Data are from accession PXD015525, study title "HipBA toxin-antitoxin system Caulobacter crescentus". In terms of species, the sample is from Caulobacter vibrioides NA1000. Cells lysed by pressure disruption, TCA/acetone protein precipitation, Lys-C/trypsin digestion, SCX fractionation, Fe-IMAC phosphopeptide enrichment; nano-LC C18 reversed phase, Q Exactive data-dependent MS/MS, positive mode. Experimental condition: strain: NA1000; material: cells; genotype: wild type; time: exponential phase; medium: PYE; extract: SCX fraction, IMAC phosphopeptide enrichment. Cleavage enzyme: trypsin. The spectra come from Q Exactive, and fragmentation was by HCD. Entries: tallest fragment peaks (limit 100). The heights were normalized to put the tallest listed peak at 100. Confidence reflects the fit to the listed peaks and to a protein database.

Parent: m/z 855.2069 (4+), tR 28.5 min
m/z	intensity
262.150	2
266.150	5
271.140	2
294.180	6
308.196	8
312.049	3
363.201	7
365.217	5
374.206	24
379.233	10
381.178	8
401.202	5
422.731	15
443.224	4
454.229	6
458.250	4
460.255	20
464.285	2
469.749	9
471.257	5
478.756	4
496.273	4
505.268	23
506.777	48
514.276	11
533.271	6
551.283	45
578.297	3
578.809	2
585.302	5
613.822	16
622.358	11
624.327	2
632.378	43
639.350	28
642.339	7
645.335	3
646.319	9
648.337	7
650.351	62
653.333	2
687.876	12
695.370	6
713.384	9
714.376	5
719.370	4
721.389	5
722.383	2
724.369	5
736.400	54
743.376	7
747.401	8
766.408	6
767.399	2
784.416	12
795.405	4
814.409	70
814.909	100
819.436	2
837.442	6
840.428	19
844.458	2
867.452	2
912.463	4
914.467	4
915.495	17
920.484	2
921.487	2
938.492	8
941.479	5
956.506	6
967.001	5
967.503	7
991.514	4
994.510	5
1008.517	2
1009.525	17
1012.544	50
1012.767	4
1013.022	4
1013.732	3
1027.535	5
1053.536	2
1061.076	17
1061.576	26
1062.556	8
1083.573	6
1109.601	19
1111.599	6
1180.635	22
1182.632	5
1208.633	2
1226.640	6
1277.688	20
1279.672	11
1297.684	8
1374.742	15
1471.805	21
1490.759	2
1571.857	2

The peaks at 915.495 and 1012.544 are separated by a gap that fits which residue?
The residue mass of proline (P) is 97.053, which matches the gap of 97.049.

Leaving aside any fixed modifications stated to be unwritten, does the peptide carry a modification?
No, none to report.

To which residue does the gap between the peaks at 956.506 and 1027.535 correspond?
Peak-to-peak difference 71.029; matches alanine (A), residue mass 71.037.

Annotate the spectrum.
736.40 y_15++, 1012.54 y_10+, 506.78 y_10++, 551.28 internal PPLAGD, 632.38 y_6+, 639.35 y_13++, 1061.58 y_22++ iso1, 374.21 y_7++, 1180.64 y_12+, 1471.81 y_15+, 1277.69 y_13+, 460.26 internal PPPPA, 1061.08 y_22++, 1009.53 b_11-H2O+, 915.50 y_9+, 1374.74 y_14+, 687.88 y_14++, 784.42 b_8+, 1279.67 b_14-H2O+, 379.23 internal APPL, 713.38 b_7+, 938.49 b_10-H2O+, 1297.68 b_14+, 308.20 internal PPL, 381.18 internal PPAD, 747.40 y_7+, 642.34 b_6+, 363.20 internal PPPA, 956.51 b_10+, 695.37 b_7-H2O+, 1226.64 b_13+, 837.44 b_9-H2O+, 294.18 y_2+, 766.41 b_8-H2O+, 454.23 internal PLAGD, 1083.57 y_11+, 1027.54 b_11+, 266.15 internal APP, 365.22 y_3+, 401.20 b_4+, 496.27 b_5-H2O+, 458.25 y_9++, 1208.63 b_13-H2O+, 767.40 b_8-NH3+, 624.33 b_6-H2O+, 464.29 y_4+, 271.14 internal QAA

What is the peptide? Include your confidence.
TLADLQAAATAQAAPPLAGDVPPPPAPPADPAVAFK - almost certain

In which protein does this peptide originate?
Cell division coordinator CpoB (ybgF, A0A0H3CBB8), residues 129 to 164.